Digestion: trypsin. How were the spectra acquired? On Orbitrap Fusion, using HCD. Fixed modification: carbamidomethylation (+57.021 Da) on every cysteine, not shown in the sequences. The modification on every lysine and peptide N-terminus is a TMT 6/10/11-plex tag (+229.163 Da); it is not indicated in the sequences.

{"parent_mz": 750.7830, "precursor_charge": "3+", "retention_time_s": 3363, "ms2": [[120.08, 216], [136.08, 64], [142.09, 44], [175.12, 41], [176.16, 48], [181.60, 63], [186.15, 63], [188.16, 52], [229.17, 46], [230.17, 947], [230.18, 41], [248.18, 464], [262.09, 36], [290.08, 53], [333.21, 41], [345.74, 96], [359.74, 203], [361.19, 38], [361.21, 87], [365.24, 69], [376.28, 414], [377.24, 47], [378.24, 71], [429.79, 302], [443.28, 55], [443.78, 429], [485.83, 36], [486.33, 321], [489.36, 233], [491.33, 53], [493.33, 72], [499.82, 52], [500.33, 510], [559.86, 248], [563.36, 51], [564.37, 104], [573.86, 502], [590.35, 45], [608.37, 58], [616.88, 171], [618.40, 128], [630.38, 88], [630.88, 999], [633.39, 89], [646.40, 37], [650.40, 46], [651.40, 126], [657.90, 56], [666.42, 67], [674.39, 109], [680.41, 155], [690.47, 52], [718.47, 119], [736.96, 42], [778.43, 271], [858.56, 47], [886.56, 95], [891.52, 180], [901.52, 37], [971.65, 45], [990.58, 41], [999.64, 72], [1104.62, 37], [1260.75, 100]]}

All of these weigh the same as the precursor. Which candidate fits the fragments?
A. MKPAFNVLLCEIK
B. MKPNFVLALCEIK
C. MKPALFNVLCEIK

C (MKPALFNVLCEIK).

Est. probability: 99%
Matched peaks:
mz,ion
120.08,F immonium
230.17,whole tag
262.09,internal CE-CO
290.08,internal CE
333.21,a(1)
359.74,b(2)^2+
361.19,internal FNV
361.21,b(1)
376.28,y(1)
443.78,b(4)^2+
489.36,y(2)
500.33,b(5)^2+
573.86,b(6)^2+
618.40,y(3)
630.88,b(7)^2+
680.41,b(8)^2+
690.47,a(2)
718.47,b(2)
736.96,b(9)^2+
778.43,y(4)
858.56,a(4)
886.56,b(4)
891.52,y(5)
971.65,a(5)
990.58,y(6)
999.64,b(5)
1104.62,y(7)
1260.75,b(7)